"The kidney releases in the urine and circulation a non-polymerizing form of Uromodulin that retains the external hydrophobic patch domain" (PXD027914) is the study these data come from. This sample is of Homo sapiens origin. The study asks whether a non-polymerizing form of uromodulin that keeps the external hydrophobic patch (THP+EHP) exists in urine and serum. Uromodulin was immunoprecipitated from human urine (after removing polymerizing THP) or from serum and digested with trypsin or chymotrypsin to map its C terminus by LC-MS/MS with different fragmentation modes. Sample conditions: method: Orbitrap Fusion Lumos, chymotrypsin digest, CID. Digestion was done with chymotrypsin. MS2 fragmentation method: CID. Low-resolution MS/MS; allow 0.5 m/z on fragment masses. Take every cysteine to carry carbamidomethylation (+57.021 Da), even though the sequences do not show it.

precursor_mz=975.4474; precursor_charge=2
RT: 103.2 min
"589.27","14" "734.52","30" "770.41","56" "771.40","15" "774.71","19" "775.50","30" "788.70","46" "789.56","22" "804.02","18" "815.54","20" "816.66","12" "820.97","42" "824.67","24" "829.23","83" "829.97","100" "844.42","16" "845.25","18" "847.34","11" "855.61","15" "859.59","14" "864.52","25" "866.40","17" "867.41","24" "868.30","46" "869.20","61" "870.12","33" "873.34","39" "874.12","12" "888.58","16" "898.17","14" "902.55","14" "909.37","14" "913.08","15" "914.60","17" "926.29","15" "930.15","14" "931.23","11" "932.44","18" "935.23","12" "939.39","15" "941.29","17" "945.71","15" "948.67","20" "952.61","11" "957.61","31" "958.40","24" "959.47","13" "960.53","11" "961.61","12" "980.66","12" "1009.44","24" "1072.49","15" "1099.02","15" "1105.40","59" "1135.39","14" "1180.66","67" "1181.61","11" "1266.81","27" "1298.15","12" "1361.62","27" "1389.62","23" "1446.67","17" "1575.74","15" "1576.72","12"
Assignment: TLECGPPWGHPEPTVSW
Certainty: 0.99
Formula: C89H124N22O26S
Precursor mass error: +1.3 ppm
Cleavages seen: 10 of 16
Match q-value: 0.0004
Source protein: Roundabout homolog 4 (ROBO4, Q8WZ75)
Species: Homo sapiens
Order not fixed by the main ion series: T1-L2, P6-W8, P11-E12, P13-V15
What each peak is:
- y5, 589.27
- y14(2+), 804.02
- y7, 815.54
- y7 13C, 816.66
- b15(2+), 829.97
- y15(2+), 868.30
- b16(2+), 873.34
- b8, 941.29
- y8, 952.61
- y9, 1009.44
- b10, 1135.39
- b12, 1361.62
- y12, 1389.62
- y13, 1446.67